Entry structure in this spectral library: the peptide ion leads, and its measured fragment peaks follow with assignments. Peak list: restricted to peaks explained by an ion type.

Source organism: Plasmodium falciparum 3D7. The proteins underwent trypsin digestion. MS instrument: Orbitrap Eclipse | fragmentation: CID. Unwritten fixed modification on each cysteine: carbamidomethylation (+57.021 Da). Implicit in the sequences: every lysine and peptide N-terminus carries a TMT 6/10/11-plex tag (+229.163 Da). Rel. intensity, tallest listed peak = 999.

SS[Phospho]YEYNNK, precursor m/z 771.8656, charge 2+
-----
230.17[190] = tag ion
317.20[161] = b(1)+
376.28[153] = y(1)+
386.22[444] = b(2)-H3PO4+
484.20[116] = b(2)+
490.32[167] = y(2)+
549.29[272] = b(3)-H3PO4+
604.36[223] = y(3)+
678.33[281] = b(4)-H3PO4+
762.86[564] = p-H2O++
763.35[434] = p-NH3++
767.43[263] = y(4)+
878.46[79] = y(5)-H2O+
896.47[318] = y(5)+
939.37[116] = b(5)+
955.44[77] = b(6)-H3PO4+
1053.41[88] = b(6)+
1059.53[999] = y(6)+
1069.48[111] = b(7)-H3PO4+
1128.55[645] = y(7)-H3PO4+
1167.46[92] = b(7)+
-----
Probability correct: 98%